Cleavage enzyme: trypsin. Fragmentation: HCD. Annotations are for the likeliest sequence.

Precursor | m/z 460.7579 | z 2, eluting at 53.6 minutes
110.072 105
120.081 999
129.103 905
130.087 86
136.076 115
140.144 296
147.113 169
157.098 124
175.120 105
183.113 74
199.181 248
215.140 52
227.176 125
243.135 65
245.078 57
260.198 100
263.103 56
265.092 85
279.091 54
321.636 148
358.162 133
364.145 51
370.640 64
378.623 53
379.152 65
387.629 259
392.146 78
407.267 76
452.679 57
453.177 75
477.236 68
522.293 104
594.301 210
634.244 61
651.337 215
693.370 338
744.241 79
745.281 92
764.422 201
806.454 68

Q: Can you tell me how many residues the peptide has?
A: It contains 8 residues.

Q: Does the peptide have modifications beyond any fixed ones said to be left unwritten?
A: None.

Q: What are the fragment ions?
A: 147.113 = y1 +K, 260.198 = y2 +L, 407.267 = y3 +F, 522.293 = y4 +D, 651.337 = y5 +E, 764.422 = y6 +I, 157.098 = b2 +GV, 130.087 = y1-NH3, 129.103 = a2, 215.140 = IE-CO internal, 243.135 = IE internal, 245.078 = ED internal, 263.103 = DF internal, 358.162 = IED internal, 392.146 = EDF internal, 120.081 = imm(F)

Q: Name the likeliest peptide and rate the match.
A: GVIEDFLK - 0.99

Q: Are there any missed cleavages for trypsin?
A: None.

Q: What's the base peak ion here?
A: What appears at m/z 120.081 is imm(F), namely the immonium ion of phenylalanine.

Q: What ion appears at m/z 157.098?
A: Identity of m/z 157.098: b2 - the first 2 residues (GV), charge 1+.

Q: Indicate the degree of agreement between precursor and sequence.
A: By calculation the m/z is 460.7580, which means an error of -0.3 ppm.